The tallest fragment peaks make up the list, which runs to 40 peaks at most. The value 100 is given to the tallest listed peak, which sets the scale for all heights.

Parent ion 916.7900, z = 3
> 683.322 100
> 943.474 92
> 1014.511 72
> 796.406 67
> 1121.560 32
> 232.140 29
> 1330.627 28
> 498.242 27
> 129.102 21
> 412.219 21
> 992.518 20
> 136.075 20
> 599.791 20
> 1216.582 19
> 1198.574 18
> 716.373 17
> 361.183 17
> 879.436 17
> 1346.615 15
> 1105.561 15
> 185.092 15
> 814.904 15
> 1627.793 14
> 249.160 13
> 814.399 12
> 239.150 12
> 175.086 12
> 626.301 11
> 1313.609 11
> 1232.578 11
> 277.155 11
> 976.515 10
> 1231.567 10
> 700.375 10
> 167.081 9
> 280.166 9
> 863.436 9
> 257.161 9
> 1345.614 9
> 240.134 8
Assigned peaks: y9 at 1121.560 | y15^2 at 879.436 | y17^2 +II at 992.518 | b15 at 1627.793 | b15^2 at 814.399 | b15^2 iso1 at 814.904
Peptide candidates:
- KSDPKANIIVTPSDHIVTNQDEFR with an aluminium ion in place of three protons (+23.958 Da); the site is not settled (unlikely, 30%)
Observed mass: 2747.348 Da

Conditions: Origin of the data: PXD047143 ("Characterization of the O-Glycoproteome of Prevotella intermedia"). The sample is from Prevotella intermedia ATCC 25611 = DSM 20706. Experimental condition: strain: ATCC 25611. The sample was digested using trypsin. Measurements were performed with Orbitrap Fusion Lumos as the instrument.